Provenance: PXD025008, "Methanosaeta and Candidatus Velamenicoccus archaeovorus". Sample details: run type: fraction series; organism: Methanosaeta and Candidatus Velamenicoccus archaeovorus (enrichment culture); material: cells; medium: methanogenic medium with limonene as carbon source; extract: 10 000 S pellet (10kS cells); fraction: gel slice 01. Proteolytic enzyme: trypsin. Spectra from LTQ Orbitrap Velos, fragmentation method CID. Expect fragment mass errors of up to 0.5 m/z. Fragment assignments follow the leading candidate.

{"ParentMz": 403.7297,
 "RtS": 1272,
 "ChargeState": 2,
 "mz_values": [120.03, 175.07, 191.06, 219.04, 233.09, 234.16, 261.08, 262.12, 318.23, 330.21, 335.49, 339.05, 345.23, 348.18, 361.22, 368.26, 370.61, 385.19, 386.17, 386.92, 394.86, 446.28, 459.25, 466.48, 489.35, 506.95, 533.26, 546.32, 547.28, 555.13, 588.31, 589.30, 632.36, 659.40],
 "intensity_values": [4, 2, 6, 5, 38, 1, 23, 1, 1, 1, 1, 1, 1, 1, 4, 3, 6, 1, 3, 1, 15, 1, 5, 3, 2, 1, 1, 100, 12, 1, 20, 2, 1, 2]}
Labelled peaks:
  546.32 y5
  233.09 a2
  261.08 b2
  394.86 precursor-H2O++
  547.28 y5 isotope
  361.22 y3
  489.35 y4
Best hit: FIGQSVR, probability 0.99
Modifications: none | Calculated mass: 805.4446 Da | Explained intensity: 71% | Cleavages seen: 3 of 6 | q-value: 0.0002 | Order taken from the database: F1-I2, S5-R7